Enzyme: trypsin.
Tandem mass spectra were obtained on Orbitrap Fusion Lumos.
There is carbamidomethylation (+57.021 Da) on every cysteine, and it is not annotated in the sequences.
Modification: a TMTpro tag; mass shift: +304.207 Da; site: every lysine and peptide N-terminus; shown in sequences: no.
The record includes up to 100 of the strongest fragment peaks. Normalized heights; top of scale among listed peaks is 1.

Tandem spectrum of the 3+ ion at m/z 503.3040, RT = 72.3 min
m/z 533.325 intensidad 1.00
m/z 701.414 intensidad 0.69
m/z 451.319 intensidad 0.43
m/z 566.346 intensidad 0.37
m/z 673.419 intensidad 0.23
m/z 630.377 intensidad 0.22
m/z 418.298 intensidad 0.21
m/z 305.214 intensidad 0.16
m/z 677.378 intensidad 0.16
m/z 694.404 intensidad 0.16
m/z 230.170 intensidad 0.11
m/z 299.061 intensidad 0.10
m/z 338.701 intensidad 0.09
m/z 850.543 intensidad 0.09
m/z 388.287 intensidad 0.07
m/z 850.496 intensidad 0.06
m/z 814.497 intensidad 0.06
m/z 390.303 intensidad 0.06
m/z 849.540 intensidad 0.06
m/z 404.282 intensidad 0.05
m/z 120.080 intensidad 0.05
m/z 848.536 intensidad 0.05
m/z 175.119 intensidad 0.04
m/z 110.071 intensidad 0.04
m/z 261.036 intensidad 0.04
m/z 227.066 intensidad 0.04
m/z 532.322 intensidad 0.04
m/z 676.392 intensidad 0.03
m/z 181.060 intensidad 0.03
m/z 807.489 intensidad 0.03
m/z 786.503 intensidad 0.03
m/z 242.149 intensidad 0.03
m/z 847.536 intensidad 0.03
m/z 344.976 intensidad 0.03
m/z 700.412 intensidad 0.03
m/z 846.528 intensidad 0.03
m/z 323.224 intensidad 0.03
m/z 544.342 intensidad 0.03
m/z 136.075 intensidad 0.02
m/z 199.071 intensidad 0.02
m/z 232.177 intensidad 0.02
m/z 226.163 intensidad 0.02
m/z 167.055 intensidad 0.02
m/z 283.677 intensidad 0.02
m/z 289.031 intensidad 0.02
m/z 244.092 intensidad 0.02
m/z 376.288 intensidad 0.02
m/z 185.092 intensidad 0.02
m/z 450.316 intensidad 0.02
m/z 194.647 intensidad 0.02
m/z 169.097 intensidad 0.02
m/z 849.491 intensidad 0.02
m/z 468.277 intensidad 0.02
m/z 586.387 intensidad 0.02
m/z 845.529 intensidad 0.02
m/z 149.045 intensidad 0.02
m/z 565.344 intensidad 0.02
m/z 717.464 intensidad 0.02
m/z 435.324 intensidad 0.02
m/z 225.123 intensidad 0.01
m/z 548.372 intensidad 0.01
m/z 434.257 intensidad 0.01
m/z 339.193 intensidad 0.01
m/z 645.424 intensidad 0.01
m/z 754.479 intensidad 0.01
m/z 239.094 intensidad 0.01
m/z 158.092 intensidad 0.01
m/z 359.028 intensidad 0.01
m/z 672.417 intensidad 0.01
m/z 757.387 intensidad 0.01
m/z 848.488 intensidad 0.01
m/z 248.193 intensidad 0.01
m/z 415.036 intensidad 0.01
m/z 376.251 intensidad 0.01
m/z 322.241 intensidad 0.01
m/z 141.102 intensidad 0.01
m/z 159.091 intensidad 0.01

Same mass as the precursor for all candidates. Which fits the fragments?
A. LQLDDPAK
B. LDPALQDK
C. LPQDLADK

Answer B: LDPALQDK.

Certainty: 0.99
Fragment ions: internal PA-CO 141.102, internal PA 169.097, y1^2+ 226.163, internal LQ 242.149, internal QD 244.092, y2^2+ 283.677, whole tag 305.214, y3-H2O^2+ 338.701, y3-NH3^2+ 339.193, a1 390.303, b1 418.298, y1 451.319, b2 533.325, y2 566.346, b3 630.377, a4 673.419, y3-H2O 676.392, y3-NH3 677.378, y3 694.404, b4 701.414, a5 786.503, y4 807.489, b5 814.497